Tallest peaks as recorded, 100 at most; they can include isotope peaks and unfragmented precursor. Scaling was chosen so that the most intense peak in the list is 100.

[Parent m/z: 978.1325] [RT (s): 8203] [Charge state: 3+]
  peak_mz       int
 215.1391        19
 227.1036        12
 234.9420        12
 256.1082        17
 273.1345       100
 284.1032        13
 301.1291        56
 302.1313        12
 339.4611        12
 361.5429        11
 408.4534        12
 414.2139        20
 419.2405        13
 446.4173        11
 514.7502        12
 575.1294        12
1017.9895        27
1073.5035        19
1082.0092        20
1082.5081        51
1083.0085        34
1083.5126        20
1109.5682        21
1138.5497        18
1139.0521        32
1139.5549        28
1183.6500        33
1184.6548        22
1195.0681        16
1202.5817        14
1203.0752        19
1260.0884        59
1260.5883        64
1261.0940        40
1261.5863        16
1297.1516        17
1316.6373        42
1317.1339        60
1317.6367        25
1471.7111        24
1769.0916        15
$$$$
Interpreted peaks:
mz,ion
273.1345,a2
1260.5883,y21^2+ M+1
1317.1339,y22^2+ M+1
1260.0884,y21^2+
301.1291,b2
1316.6373,y22^2+
1261.0940,y21^2+ M+2
1139.0521,y19^2+ M+1
1139.5549,y19^2+ M+2
1317.6367,y22^2+ M+2
1082.0092,y18^2+
414.2139,b3
215.1391,int(TL)
1073.5035,y18-17^2+
1203.0752,y20^2+ M+1
1138.5497,y19^2+
1261.5863,y21^2+ M+3
1202.5817,y20^2+
284.1032,b2-17
419.2405,y3
302.1313,b2 M+1
Proposed sequence: NWIDQIEC(+57.02)NGLESTLAQC(+57.02)PQRPFR
Chance of being right: 90%
Modifications: carbamidomethylation on C8 and carbamidomethylation on C18; Chemical formula: C125H194N38O40S2; Mass error: +0.0 ppm; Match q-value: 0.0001; From protein: Soluble scavenger receptor cysteine-rich domain-containing protein SSC5D (LOC115573554, A0A671VY82); Location: 700-723; Protein's organism: Sparus aurata; Neutral mass: 2931.376 Da; Order taken from the database: N1-W2, E7-R21, P22-R24

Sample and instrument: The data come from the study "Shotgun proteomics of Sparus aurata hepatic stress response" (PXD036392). Sample organism: Sparus aurata. Digestion of the proteins employed trypsin. Spectrometer: Q Exactive.